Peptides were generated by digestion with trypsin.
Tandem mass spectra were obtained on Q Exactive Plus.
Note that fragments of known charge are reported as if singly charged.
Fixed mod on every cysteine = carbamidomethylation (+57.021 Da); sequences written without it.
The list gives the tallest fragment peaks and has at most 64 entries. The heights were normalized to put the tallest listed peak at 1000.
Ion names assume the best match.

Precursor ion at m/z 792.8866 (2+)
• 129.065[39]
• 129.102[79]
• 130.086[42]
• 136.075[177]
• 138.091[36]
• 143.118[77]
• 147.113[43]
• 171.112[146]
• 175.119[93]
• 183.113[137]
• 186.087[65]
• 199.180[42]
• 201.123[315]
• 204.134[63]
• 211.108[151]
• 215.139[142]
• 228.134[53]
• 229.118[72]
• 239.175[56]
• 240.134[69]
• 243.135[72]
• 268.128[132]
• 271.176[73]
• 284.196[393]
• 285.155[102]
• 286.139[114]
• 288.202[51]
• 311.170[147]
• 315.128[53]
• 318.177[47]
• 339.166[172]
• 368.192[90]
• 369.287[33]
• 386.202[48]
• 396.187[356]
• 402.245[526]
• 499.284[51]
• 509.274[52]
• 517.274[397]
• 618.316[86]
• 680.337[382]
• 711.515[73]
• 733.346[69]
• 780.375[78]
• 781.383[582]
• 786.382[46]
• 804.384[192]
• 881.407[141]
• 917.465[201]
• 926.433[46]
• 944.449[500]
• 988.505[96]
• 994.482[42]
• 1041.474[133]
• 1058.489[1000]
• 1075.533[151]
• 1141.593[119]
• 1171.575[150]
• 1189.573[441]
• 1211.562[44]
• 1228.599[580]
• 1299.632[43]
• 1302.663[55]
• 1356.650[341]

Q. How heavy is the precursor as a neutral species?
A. Neutral mass = 2 × (m/z − 1.00728) = 1583.759 Da.

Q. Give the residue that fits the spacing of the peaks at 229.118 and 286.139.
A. Gap: 57.021 | Match: glycine (G) | Residue mass: 57.021

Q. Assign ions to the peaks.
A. 1058.489 = y8; 781.383 = y6; 1228.599 = y10; 402.245 = y3; 944.449 = y7; 517.274 = y4; 680.337 = y5; 396.187 = b5-H2O; 1356.650 = y12; 201.123 = a2; 804.384 = b8; 136.075 = imm. Y; 339.166 = b4-H2O; 211.108 = b2-H2O; 1171.575 = y9; 171.112 = internal GL; 1041.474 = y8-NH3; 268.128 = b3-H2O; 286.139 = b3; 285.155 = internal GLN; 175.119 = y1; 143.118 = internal GL-CO; 271.176 = y2-NH3; 229.118 = b2; 186.087 = internal GAG; 228.134 = internal LN; 509.274 = b6-H2O; 288.202 = y2; 926.433 = y7-H2O; 786.382 = b8-H2O; 1211.562 = y10-NH3; 1299.632 = y11; 129.065 = internal GA

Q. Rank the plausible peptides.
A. EVGAGLNYTYN[Deamidated]NLR
P(correct): 90%
Other possibilities: EVGAGLNYTYNN[Deamidated]LR (prob. 5%)
The peaks do not settle the modification site.

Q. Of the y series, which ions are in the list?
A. y1, y2, y3, y4, y5, y6, y7, y8, y9, y10, y11 and y12.